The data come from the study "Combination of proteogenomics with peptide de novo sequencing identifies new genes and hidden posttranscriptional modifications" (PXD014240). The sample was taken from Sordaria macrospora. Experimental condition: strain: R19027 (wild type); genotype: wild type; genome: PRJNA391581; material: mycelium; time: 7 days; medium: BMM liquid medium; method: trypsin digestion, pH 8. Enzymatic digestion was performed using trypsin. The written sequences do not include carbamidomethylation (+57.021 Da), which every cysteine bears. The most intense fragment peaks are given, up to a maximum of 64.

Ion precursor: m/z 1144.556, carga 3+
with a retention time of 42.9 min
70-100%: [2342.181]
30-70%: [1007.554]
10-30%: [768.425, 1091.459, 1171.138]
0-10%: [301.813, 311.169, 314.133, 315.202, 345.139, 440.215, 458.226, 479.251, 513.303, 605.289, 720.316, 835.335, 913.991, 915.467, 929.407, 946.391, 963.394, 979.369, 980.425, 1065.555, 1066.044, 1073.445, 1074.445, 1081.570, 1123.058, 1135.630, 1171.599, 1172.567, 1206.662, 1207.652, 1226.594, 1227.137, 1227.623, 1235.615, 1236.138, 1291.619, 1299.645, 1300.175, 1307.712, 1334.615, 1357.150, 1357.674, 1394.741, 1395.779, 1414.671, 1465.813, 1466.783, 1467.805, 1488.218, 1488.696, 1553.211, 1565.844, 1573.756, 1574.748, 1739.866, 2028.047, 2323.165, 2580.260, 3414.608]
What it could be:
#1 IGSAEFDDQQPDTTTSSSVASTAKPAAPSAPTPAK	fairly confident, 90%
Elemental formula: C145H231N39O57; Monoisotopic mass: 3430.6376 Da; Intensity explained: 40%; Bonds covered: 16 of 34; Measured neutral mass: 3430.646 Da
Assignments:
311.169: b4-H2O
314.133: int. PDT
315.202: y3
345.139: int. GSAE
440.215: b5-H2O
458.226: b5
513.303: y5
605.289: b6
720.316: b7
768.425: y8
835.335: b8
946.391: b9-NH3
963.394: b9
1007.554: y11
1073.445: b10-H2O
1074.445: b10-NH3
1091.459: b10
1135.630: y12
1206.662: y13
1226.594: y26-NH3^2
1307.712: y14
1394.741: y15
1465.813: y16
2028.047: y22
2323.165: y25-H2O
2580.260: y27-NH3